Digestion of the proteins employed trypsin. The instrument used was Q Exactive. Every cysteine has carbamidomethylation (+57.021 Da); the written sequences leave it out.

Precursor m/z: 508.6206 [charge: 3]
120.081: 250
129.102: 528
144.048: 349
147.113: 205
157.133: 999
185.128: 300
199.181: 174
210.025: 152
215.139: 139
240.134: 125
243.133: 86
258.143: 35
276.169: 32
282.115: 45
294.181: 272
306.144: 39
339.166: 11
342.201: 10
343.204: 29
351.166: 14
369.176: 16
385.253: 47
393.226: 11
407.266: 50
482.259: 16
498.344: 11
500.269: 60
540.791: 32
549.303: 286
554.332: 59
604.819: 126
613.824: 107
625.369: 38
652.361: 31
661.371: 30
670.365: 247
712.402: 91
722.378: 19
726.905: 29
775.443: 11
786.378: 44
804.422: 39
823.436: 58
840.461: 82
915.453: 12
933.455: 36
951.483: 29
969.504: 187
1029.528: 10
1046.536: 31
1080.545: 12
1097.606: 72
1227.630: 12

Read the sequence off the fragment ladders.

The 3+ precursor ion, m/z 508.6206, has neutral mass 1522.840 Da.

y ions: C-terminus first, starting mass water plus a proton (19.018):
y1 147.113: +128.095 = K
y2 294.181: +147.068 = F
y3 407.266: +113.085 = L/I
y4 554.332: +147.066 = F
y5 625.369: +71.037 = A
y6 712.402: +87.033 = S
y7 840.461: +128.059 = Q
y8 969.504: +129.043 = E
y9 1097.606: +128.102 = K
Spacing between the final y ion and MH+: 426.24 = an open gap

Partial sequence: (426.24 Da)KEQSAFLFK. L = Leu or Ile.

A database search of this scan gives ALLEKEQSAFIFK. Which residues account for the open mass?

The gap of 426.24 is ALLE, calculated 426.248.
Its calculated mass is 1522.840 Da, and the precursor gives 1522.840.

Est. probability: 99%
Interpreted peaks:
| m/z | ion |
|---|---|
| 120.081 | imm. F |
| 129.102 | y1-H2O |
| 147.113 | y1 |
| 157.133 | a2 |
| 185.128 | b2 |
| 215.139 | internal LE-CO |
| 240.134 | internal EK-H2O |
| 243.133 | internal LE |
| 258.143 | internal EK |
| 276.169 | y2-H2O |
| 294.181 | y2 |
| 306.144 | internal SAF |
| 407.266 | y3 |
| 500.269 | internal LEKE |
| 540.791 | y9-NH3++ |
| 549.303 | y9++ |
| 554.332 | y4 |
| 604.819 | y10-H2O++ |
| 613.824 | y10++ |
| 625.369 | y5 |
| 670.365 | y11++ |
| 712.402 | y6 |
| 726.905 | y12++ |
| 823.436 | y7-NH3 |
| 840.461 | y7 |
| 969.504 | y8 |
| 1097.606 | y9 |